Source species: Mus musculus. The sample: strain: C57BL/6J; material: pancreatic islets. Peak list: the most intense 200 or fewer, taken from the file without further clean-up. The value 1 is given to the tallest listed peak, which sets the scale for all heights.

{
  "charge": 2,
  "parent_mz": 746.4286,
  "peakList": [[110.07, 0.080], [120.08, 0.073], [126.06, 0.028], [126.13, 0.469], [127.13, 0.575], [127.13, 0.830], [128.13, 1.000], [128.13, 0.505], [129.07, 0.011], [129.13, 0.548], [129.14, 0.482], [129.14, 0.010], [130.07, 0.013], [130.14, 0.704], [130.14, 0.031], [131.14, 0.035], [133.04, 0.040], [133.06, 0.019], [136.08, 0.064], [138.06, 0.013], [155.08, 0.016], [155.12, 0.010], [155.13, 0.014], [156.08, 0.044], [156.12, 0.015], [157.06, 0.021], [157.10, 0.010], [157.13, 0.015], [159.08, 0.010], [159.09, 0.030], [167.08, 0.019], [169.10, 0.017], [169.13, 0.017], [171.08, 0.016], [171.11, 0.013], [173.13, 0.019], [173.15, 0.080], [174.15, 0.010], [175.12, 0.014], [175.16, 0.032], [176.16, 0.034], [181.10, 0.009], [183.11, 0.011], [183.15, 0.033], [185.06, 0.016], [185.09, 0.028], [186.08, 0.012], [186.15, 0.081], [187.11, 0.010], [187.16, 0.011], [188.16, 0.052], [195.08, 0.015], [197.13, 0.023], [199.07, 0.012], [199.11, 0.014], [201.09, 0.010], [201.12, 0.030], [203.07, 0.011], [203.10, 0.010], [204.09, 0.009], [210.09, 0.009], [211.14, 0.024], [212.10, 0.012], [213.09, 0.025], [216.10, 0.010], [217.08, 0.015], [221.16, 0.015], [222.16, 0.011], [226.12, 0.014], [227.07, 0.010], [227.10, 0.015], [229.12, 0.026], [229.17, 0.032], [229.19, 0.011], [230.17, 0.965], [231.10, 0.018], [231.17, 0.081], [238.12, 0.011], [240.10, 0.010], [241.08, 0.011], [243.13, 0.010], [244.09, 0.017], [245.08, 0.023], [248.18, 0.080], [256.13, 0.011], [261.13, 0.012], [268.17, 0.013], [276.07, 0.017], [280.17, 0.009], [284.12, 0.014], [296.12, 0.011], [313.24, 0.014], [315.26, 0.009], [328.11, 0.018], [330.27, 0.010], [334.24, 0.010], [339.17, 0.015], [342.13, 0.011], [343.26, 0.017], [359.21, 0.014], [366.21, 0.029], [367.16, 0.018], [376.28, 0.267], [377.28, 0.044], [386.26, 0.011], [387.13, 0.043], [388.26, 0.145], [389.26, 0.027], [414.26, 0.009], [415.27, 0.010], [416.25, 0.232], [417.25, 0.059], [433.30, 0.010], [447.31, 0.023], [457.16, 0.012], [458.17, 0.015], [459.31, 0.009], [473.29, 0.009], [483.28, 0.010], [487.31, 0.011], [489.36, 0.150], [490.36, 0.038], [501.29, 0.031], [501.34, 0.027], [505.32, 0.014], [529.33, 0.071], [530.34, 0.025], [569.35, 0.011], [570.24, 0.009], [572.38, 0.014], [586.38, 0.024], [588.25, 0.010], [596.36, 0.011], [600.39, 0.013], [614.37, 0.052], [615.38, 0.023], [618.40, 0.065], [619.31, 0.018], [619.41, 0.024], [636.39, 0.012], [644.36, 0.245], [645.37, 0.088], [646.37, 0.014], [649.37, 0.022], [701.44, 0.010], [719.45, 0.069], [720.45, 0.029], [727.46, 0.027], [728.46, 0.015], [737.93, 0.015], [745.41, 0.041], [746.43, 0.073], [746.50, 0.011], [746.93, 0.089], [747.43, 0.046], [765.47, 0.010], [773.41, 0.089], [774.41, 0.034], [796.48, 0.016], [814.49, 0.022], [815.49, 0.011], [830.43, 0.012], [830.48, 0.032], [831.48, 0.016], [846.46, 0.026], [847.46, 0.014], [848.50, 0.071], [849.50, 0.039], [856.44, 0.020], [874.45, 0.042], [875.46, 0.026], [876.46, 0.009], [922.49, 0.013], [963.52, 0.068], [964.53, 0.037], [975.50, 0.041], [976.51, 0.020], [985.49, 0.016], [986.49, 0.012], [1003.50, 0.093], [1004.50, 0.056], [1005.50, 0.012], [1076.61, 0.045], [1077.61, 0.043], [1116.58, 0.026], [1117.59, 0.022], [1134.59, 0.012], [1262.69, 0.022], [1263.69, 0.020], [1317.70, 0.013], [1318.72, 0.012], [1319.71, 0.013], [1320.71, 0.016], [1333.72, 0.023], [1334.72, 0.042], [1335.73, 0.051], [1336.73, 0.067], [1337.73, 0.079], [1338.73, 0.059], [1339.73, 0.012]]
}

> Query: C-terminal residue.
Lysine (K)

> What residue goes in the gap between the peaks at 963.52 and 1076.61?
Spacing 113.09 -> leucine or isoleucine (L/I), residue mass 113.08.

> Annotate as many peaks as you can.
tag reporter 126.13; tag reporter 127.13; tag reporter 127.13; tag reporter 128.13; tag reporter 128.13; tag reporter 129.13; tag reporter 129.14; tag reporter 129.14; tag reporter 130.14; tag reporter 130.14; tag reporter 131.14; immonium W 159.09; tag ion 230.17; tag ion iso1 231.17; y_1 376.28; y_1 iso1 377.28; a_1 388.26; a_1 iso1 389.26; b_1 416.25; b_1 iso1 417.25; y_2 489.36; y_2 iso1 490.36; a_2 501.34; b_2 529.33; b_2 iso1 530.34; y_3-H2O 600.39; y_3 618.40; y_3 iso1 619.41; b_3 644.36; b_3 iso1 645.37; b_3 iso2 646.37; y_4-H2O 701.44; y_4 719.45; y_4 iso1 720.45; a_4 745.41; p++ 746.43; p++ iso1 746.93; p++ iso2 747.43; b_4 773.41; b_4 iso1 774.41; y_5-H2O 830.48; y_5-H2O iso1 831.48; a_5 846.46; a_5 iso1 847.46; y_5 848.50; y_5 iso1 849.50; b_5-H2O 856.44; b_5 874.45; b_5 iso1 875.46; b_5 iso2 876.46; y_6 963.52; y_6 iso1 964.53; a_6 975.50; a_6 iso1 976.51; b_6-H2O 985.49; b_6-H2O iso1 986.49; b_6 1003.50; b_6 iso1 1004.50; b_6 iso2 1005.50; y_7 1076.61; y_7 iso1 1077.61; b_7 1116.58; b_7 iso1 1117.59

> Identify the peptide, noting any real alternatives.
(+229.16)-WLN(+0.98)ETQ(+0.98)LK(+229.16) (almost certain, 99%)

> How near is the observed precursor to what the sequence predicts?
Calculated m/z: 746.4266; error: +2.7 ppm.